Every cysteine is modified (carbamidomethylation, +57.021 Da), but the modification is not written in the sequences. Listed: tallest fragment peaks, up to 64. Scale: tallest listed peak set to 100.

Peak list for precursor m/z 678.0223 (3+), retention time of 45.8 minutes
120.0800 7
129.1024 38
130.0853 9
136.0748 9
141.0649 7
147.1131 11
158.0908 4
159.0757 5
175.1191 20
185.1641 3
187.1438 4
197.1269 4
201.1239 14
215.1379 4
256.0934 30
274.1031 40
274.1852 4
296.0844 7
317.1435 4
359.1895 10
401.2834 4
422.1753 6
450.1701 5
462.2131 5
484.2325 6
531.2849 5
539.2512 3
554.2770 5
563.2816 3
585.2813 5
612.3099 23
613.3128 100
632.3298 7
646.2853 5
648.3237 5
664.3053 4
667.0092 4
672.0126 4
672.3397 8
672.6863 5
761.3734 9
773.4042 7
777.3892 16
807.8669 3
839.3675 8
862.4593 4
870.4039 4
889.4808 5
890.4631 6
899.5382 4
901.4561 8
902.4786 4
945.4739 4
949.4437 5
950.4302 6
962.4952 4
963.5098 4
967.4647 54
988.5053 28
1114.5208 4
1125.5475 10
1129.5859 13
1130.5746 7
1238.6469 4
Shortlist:
#1 QGSGHTLIIHSQNEEIIR (confidence 90%)
PTMs: none
Mass error: -2.3 ppm
Bond coverage: 7 of 17
Measured neutral mass: 2031.045 Da
Specificity: one end was not made by the enzyme
Order taken from the database: Q1-I8, N13-E15
Fragment annotation: 256.0934: b3-NH3 | 988.5053: y8 | 175.1191: y1 | 777.3892: b8-NH3 | 1125.5475: y9 | 901.4561: y7 | 672.3397: prec-NH3(3+) | 773.4042: y6 | 890.4631: b9-NH3 | 554.2770: y9-H2O(2+) | 889.4808: b9-H2O | 450.1701: b5-NH3 | 664.3053: b7-NH3 | 672.0126: prec-H2O(3+) | 401.2834: y3 | 158.0908: a2 | 1238.6469: y10 | 807.8669: b15-NH3(2+) | 563.2816: y9(2+)

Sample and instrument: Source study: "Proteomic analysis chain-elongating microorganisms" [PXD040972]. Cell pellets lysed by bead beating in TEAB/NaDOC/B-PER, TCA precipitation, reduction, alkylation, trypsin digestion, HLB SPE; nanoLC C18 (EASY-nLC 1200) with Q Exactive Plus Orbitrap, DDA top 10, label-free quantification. Sample details: organism: Clostridium kluyveri-dominated enrichment culture; material: cell pellet; medium: mineral medium. Digested with trypsin. Acquired with HCD fragmentation.